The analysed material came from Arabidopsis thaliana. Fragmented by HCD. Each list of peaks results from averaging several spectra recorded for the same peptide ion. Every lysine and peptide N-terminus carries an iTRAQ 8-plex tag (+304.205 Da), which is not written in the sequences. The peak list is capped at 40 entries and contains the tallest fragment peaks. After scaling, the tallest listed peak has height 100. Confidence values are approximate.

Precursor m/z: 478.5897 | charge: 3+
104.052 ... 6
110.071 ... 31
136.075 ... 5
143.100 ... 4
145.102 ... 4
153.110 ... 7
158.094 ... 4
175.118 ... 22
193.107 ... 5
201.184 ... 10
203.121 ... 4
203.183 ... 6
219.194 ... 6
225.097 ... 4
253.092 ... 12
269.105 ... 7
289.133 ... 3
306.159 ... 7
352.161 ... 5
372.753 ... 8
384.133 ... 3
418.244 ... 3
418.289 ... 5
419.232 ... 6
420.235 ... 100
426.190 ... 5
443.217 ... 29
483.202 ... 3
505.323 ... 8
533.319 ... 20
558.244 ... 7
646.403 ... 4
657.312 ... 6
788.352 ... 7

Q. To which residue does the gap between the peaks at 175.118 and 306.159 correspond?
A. Subtraction gives 131.041, which matches the residue mass of methionine (M) (131.040).

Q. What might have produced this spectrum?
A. DIIMVDHMR
Match confidence: 99%
Other contenders: none

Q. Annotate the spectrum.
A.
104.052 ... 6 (immonium M)
110.071 ... 31 (immonium H)
136.075 ... 5 (?)
143.100 ... 4 (?)
145.102 ... 4 (?)
153.110 ... 7 (?)
158.094 ... 4 (y1-NH3)
175.118 ... 22 (y1)
193.107 ... 5 (?)
201.184 ... 10 (?)
203.121 ... 4 (?)
203.183 ... 6 (?)
219.194 ... 6 (?)
225.097 ... 4 (internal-DH-CO)
253.092 ... 12 (internal-DH)
269.105 ... 7 (internal-HM)
289.133 ... 3 (y2-NH3)
306.159 ... 7 (y2)
352.161 ... 5 (internal-VDH)
372.753 ... 8 (?)
384.133 ... 3 (internal-DHM)
418.244 ... 3 (?)
418.289 ... 5 (?)
419.232 ... 6 (?)
420.235 ... 100 (b1)
426.190 ... 5 (y3-NH3)
443.217 ... 29 (y3)
483.202 ... 3 (internal-MVDH)
505.323 ... 8 (a2)
533.319 ... 20 (b2)
558.244 ... 7 (y4)
646.403 ... 4 (b3)
657.312 ... 6 (y5)
788.352 ... 7 (y6)

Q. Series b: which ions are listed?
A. b1, b2 and b3.

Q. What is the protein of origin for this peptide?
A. Adenosylhomocysteinase 1 (SAHH1, O23255), residues 329 to 337 (other genes whose proteins hold it: 1).